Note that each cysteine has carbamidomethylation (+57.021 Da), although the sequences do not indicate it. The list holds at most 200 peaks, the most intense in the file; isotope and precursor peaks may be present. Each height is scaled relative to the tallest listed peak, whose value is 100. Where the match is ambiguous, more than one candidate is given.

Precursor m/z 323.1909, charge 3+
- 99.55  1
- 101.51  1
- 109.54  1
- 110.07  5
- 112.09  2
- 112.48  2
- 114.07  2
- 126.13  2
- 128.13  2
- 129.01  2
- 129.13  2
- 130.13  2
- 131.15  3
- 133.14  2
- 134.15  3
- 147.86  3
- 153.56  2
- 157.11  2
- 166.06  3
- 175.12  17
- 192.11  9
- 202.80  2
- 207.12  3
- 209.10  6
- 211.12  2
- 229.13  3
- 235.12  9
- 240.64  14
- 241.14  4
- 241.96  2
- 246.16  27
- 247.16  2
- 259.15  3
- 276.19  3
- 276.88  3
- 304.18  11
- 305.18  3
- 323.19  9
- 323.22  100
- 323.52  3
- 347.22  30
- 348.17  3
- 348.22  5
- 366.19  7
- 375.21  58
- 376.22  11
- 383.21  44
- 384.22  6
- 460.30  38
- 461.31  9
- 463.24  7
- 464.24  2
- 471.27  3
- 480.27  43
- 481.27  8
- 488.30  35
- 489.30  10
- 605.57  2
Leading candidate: RFALPHAR
Probability: 99%
Mods: none
Formula: C44H70N16O9
Monoisotopic mass: 966.5512 Da
Precursor mass error: -0.3 ppm
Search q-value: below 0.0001
Protein match: ATP-dependent Clp protease proteolytic subunit (clpP1, A0A0D8FVW7)
Order taken from the database: R1-F2
Peak identities: Imm-H = 110.07 | Imm-R-NH3 = 112.09 | y1-H2O = 157.11 | y1 = 175.12 | y3²⁺ = 192.11 | internal PH-CO = 207.12 | internal HA = 209.10 | y2-NH3 = 229.13 | internal PH = 235.12 | y4²⁺ = 240.64 | y4²⁺ isotope = 241.14 | y2 = 246.16 | y2 isotope = 247.16 | a2 = 276.19 | b2 = 304.18 | p³⁺ = 323.19 | p³⁺ isotope = 323.52 | a3 = 347.22 | a3 isotope = 348.22 | y3-NH3 = 366.19 | b3 = 375.21 | b3 isotope = 376.22 | y3 = 383.21 | y3 isotope = 384.22 | a4 = 460.30 | a4 isotope = 461.31 | y4-NH3 = 463.24 | y4-NH3 isotope = 464.24 | b4-NH3 = 471.27 | y4 = 480.27 | y4 isotope = 481.27 | b4 = 488.30 | b4 isotope = 489.30

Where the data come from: Organism of origin: Ferrimicrobium acidiphilum DSM 19497. Conditions of this sample: strain: DSM 19497; material: cells. The digestion used trypsin. Acquisition: HCD on Orbitrap Fusion.